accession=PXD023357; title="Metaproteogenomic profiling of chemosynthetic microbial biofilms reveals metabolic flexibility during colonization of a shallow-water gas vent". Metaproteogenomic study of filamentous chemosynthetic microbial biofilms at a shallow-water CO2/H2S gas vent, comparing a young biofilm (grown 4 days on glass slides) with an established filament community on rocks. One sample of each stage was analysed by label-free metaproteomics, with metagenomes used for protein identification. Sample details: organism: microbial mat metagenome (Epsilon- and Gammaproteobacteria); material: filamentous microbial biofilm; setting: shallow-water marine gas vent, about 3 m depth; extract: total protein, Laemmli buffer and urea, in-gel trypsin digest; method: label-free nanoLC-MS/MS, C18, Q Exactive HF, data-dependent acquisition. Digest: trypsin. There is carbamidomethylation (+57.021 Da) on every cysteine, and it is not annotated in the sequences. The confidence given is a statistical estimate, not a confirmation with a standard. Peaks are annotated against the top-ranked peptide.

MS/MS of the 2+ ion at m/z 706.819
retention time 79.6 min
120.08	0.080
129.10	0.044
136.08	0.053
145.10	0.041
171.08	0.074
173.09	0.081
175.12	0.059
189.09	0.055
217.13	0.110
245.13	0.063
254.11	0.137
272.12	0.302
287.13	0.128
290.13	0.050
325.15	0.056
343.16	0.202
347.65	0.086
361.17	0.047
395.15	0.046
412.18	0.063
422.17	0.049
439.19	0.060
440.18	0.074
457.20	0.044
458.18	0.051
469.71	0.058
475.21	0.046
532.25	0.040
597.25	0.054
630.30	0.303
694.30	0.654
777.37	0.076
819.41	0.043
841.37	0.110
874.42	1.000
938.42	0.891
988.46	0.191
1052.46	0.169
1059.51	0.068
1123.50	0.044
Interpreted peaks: [(874.42, "y8-CH4SO"), (938.42, "y8"), (694.30, "y6"), (630.30, "y6-CH4SO"), (272.12, "b3-H2O"), (343.16, "b4-H2O"), (988.46, "y9-CH4SO"), (1052.46, "y9"), (287.13, "internal-TAN"), (217.13, "internal-PF-CO"), (841.37, "y7"), (347.65, "y6++"), (173.09, "internal-TA"), (120.08, "immonium F"), (777.37, "y7-CH4SO"), (171.08, "b2-H2O"), (1059.51, "y10-CH4SO"), (245.13, "internal-PF"), (412.18, "y7-H2O++"), (175.12, "y1"), (469.71, "y8++"), (189.09, "b2"), (597.25, "y5"), (458.18, "b5-NH3"), (290.13, "b3"), (361.17, "b4"), (475.21, "b5"), (1123.50, "y10"), (457.20, "b5-H2O"), (145.10, "internal-TA-CO")]
Peptide call: STTANPFPSMM[+15.9949]GR
Assignment confidence: 55%
Other contenders: STTANPFPSM[+15.9949]MGR (prob. 45%)
The doubt is over which residue is modified.